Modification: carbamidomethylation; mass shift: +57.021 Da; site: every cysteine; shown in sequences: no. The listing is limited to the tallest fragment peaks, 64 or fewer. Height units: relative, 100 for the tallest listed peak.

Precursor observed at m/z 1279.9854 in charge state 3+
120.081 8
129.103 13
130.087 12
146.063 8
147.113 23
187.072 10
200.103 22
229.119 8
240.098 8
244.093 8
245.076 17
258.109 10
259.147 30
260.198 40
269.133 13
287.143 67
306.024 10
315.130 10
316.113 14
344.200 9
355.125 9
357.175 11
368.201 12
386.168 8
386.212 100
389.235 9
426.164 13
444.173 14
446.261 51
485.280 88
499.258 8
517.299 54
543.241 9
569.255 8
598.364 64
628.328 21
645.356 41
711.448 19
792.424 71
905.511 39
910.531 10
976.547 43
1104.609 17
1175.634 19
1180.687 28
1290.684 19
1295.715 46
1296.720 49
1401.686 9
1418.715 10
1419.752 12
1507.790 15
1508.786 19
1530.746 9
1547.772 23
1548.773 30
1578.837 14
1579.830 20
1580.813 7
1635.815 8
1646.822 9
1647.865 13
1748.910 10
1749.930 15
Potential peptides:
#1 [+26.0157]-M[+15.9949]LVVLLQANRDPDAGIDEAQVEQDAQALFQAGELK, 0.80
What each peak is: 120.08 (immonium F), 129.10 (y1-H2O), 130.09 (y1-NH3), 146.06 (a1), 147.11 (y1), 187.07 (internal-DA), 200.10 (internal-QA), 229.12 (internal-ID), 240.10 (internal-EQ-H2O), 244.09 (internal-QD), 245.08 (internal-DE), 258.11 (internal-EQ), 259.15 (a2), 260.20 (y2), 269.13 (b2-H2O), 287.14 (b2), 315.13 (internal-QDA), 316.11 (internal-DEA), 357.18 (internal-QVE), 368.20 (b3-H2O), 386.17 (internal-DAQA), 386.21 (b3), 389.24 (y3), 444.17 (internal-DEAQ), 446.26 (y4), 485.28 (b4), 517.30 (y5), 569.26 (internal-PDAGID), 598.36 (b5), 628.33 (y6-NH3), 645.36 (y6), 711.45 (b6), 792.42 (y7), 905.51 (y8), 976.55 (y9), 1104.61 (y10), 1175.63 (y11), 1180.69 (b10), 1290.68 (y12), 1295.72 (b11), 1296.72 (b11 iso1), 1418.72 (y13), 1507.79 (b13), 1508.79 (b13 iso1), 1530.75 (y14-NH3), 1547.77 (y14), 1548.77 (y14 iso1), 1578.84 (b14), 1579.83 (b14 iso1), 1646.82 (y15)

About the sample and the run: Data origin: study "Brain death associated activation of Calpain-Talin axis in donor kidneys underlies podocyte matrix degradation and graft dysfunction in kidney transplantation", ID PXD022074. The origin of the sample is Homo sapiens. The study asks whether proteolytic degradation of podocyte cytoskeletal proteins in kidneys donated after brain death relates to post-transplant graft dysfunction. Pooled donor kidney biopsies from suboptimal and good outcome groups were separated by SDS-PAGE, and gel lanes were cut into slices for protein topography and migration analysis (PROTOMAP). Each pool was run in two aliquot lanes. Recorded for this sample: run type: fraction series; material: kidney cortex biopsy, pooled; fraction: gel slice 17. Protein digestion was performed with trypsin. Spectra from Q Exactive HF.